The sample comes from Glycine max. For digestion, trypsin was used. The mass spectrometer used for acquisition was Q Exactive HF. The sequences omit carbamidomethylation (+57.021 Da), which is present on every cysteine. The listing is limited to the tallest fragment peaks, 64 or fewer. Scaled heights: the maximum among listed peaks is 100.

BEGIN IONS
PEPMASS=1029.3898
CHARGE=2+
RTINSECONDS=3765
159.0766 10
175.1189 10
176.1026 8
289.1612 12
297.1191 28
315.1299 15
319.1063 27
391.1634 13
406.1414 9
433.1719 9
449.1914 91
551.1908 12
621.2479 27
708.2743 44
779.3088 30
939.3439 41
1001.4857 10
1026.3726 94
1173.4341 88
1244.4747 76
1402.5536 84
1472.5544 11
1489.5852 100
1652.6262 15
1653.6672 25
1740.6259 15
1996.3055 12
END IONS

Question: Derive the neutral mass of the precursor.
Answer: By the relation M = (m/z − 1.00728) × 2, M is 2056.765 Da.

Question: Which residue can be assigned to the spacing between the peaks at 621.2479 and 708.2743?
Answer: Peak-to-peak difference 87.0264; matches serine (S), residue mass 87.0320.

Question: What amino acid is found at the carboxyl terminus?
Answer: That is arginine (R).

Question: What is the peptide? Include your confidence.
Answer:
#1 TGCSYSGTAFSCASGDCGGR, probability 99%

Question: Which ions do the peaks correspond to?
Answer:
175.1189	y1 +R
289.1612	y3 +GG
449.1914	y4 +C
621.2479	y6 +GD
708.2743	y7 +S
779.3088	y8 +A
939.3439	y9 +C
1026.3726	y10 +S
1173.4341	y11 +F
1244.4747	y12 +A
1402.5536	y14 +GT
1489.5852	y15 +S
1652.6262	y16 +Y
159.0766	b2 +TG
319.1063	b3 +C
406.1414	b4 +S
1472.5544	y15-17
551.1908	b5-18

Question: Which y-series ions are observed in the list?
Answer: y1, y3, y4, y6, y7, y8, y9, y10, y11, y12, y14, y15 and y16.

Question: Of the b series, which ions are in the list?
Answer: b2, b3 and b4.

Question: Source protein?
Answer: Osmotin-like protein (LOC100818233, I1LQR8), residues 80 to 99.

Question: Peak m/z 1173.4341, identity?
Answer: The peak at m/z 1173.4341 is the ion y11, which here means the last 11 residues (FSCASGDCGGR), charge 1+.